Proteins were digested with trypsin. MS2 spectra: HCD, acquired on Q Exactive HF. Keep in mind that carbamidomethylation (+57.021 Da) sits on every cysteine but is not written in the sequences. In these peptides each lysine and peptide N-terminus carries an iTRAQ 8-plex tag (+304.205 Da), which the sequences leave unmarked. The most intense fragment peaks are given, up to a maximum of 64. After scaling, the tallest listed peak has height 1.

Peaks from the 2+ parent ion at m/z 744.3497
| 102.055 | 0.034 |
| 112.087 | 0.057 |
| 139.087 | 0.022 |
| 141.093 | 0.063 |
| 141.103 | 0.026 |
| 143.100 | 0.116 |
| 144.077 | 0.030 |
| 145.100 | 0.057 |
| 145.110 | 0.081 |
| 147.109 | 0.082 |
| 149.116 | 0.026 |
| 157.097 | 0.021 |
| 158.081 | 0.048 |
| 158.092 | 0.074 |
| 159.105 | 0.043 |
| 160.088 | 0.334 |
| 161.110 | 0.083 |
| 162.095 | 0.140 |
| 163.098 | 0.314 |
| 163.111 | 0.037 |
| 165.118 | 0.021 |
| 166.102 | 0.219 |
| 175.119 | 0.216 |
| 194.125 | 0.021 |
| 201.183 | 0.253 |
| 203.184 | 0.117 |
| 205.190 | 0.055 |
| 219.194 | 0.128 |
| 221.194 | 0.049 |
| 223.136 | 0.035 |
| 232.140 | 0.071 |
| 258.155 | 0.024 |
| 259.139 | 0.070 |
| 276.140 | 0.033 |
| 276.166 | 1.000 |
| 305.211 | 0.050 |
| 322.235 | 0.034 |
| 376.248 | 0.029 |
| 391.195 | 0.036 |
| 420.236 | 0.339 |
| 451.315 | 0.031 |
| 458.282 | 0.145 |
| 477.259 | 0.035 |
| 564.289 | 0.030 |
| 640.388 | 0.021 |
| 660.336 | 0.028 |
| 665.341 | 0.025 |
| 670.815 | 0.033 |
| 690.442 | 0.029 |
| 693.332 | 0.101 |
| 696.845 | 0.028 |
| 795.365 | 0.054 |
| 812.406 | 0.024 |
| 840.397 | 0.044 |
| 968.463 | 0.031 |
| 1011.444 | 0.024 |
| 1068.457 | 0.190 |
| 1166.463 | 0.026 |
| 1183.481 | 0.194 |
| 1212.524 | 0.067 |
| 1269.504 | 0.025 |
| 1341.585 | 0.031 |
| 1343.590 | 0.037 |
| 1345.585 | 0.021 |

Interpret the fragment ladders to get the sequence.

The 2+ precursor at m/z 744.3497 corresponds to a neutral mass of 1486.685 Da.

In the y series, reading runs from the C-terminus and begins at water plus a proton (19.018):
y1 175.119: +156.101 = R
y2 276.166: +101.047 = T
y3 391.195: +115.029 = D
y? 795.365: +404.170 = an unresolved gap
y? 1011.444: +216.079 = a gap that fits D + T, or E + S (order open)
y? 1068.457: +57.013 = G
Step from the final y ion to the whole peptide (MH+): 419.24 = D with the terminal +304.21

b ions in order from the N-terminus, measured from a proton (1.007):
b1 420.236: +419.229 = D with the terminal +304.21
b2 477.259: +57.023 = G
b3 564.289: +87.030 = S
b4 693.332: +129.043 = E
b5 840.397: +147.065 = F
b6 968.463: +128.066 = Q
b8 1212.524: +244.061 = a gap that fits D + E (order open)
Remaining mass between the last b ion and MH+ - H2O: 257.16 = a gap that fits R + T (order open)

Across the two ladders, b 968.463 to the complement of y 391.195: 129.04 = E

The matched peptide reads DGSEFQEDTR and has a calculated mass of 1486.684 Da.

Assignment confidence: very strong, 99%
Peaks accounted for:
* 102.055 = imm. E
* 112.087 = imm. R-NH3
* 158.092 = y1-NH3
* 175.119 = y1
* 258.155 = y2-H2O
* 259.139 = y2-NH3
* 276.166 = y2
* 305.211 = tag ion
* 391.195 = y3
* 420.236 = b1
* 477.259 = b2
* 564.289 = b3
* 665.341 = a4
* 693.332 = b4
* 795.365 = y6
* 812.406 = a5
* 840.397 = b5
* 968.463 = b6
* 1011.444 = y8
* 1068.457 = y9
* 1212.524 = b8